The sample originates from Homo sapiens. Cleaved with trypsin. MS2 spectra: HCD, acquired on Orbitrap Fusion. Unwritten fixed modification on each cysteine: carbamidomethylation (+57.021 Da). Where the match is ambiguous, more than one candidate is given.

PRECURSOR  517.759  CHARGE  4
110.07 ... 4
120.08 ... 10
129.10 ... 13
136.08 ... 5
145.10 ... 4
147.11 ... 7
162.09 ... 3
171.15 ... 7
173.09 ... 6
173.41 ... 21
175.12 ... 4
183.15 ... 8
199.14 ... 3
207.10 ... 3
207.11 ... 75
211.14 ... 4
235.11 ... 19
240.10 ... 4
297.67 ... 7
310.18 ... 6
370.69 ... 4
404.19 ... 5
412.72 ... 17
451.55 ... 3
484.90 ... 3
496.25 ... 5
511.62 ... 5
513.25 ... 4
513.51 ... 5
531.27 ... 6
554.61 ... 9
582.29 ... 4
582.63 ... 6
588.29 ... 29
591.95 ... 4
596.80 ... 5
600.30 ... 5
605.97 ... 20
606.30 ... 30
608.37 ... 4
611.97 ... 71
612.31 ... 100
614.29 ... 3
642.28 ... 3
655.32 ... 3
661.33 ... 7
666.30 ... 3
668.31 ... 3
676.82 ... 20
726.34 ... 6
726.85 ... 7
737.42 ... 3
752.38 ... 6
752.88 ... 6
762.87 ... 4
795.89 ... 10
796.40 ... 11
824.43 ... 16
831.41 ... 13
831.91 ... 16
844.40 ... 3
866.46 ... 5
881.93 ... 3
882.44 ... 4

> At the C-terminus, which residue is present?
K (lysine).

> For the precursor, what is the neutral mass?
Computed: 2067.007 Da. Method: (m/z − 1.00728) × 4.

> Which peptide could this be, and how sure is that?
{"SFATASHRNTEEEGLKYK": "99%"}

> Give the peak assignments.
mz,ion
110.07,immonium H
120.08,immonium F
129.10,y1-H2O
136.08,immonium Y
145.10,int(AT-CO)
147.11,y1
173.09,int(AT)
207.11,a2
235.11,b2
310.18,y2
513.25,precursor-H2O^4
513.51,precursor-H2O^4 13C
554.61,y14^3
588.29,y15^3
596.80,y10-H2O^2
608.37,y5
611.97,y16^3
612.31,y16^3 13C
666.30,b12^2
737.42,y6
752.38,y12^2
752.88,y12^2 13C
795.89,y13^2
796.40,y13^2 13C
831.41,y14^2
831.91,y14^2 13C
866.46,y7
881.93,y15^2
882.44,y15^2 13C

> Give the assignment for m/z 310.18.
The ion at m/z 310.18 is y2, corresponding to the last 2 residues (YK), charge 1+.

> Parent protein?
Bcl-2-associated transcription factor 1 (BCLAF1, Q9NYF8), residues 422 to 439.